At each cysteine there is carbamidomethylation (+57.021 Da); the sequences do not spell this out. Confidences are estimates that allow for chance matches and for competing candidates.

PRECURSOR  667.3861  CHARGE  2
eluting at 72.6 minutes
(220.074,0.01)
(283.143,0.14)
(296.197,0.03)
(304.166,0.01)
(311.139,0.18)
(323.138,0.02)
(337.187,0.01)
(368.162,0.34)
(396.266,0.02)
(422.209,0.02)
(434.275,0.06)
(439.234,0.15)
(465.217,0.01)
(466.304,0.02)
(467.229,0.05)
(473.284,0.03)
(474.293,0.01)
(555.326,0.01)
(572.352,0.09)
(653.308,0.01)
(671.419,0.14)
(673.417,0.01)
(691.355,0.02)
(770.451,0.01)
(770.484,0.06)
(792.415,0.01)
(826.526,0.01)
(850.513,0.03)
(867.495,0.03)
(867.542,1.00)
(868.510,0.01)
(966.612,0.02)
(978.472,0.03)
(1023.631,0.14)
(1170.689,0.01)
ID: none found
Neutral mass: 1332.758 Da

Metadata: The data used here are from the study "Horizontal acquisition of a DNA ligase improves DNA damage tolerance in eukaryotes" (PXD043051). Source organism: Adineta vaga. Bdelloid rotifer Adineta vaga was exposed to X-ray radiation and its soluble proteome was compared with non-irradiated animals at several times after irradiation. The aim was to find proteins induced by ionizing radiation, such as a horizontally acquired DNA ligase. The sample: material: whole animal soluble protein extract. Enzymatic digestion was performed using trypsin. Spectra were acquired on timsTOF Pro.